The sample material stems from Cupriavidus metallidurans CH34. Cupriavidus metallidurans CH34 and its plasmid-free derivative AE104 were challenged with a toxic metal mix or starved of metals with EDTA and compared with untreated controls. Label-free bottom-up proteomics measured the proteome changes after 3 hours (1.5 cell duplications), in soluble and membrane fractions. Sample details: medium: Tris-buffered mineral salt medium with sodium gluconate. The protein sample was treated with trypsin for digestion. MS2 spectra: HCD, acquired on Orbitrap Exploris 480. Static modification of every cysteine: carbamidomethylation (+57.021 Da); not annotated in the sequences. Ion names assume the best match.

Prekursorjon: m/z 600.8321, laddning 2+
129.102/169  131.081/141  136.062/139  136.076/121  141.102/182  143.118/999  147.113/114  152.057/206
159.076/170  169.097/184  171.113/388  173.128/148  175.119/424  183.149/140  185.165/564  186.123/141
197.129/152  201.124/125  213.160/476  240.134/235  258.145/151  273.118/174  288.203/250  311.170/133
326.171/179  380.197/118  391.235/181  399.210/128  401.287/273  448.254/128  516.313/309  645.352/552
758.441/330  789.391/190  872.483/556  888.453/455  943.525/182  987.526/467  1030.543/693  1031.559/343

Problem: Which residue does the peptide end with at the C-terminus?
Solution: Arginine [R].

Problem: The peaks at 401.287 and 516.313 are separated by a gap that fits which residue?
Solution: A gap of 115.026 fits aspartate (D), residue mass 115.027.

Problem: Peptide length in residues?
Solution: A total of 11 residues.

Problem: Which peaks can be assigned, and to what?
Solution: {"131.081": "internal SA-CO", "143.118": "a2", "159.076": "internal SA", "171.113": "b2", "173.128": "internal IS-CO", "175.119": "y1", "201.124": "internal IS", "240.134": "b3-H2O", "258.145": "b3", "273.118": "internal SAN", "288.203": "y2", "311.170": "b4-H2O", "401.287": "y3", "516.313": "y4", "645.352": "y5", "758.441": "y6", "872.483": "y7", "943.525": "y8", "1030.543": "y9"}

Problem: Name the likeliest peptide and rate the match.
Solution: GISANIEDLLR [high, 99%]

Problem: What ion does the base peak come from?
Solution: At m/z 143.118: a2, corresponding to the first 2 residues (GI), charge 1+, minus CO.

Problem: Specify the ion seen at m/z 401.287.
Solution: The peak at m/z 401.287 comes from y3, that is, the last 3 residues (LLR), charge 1+.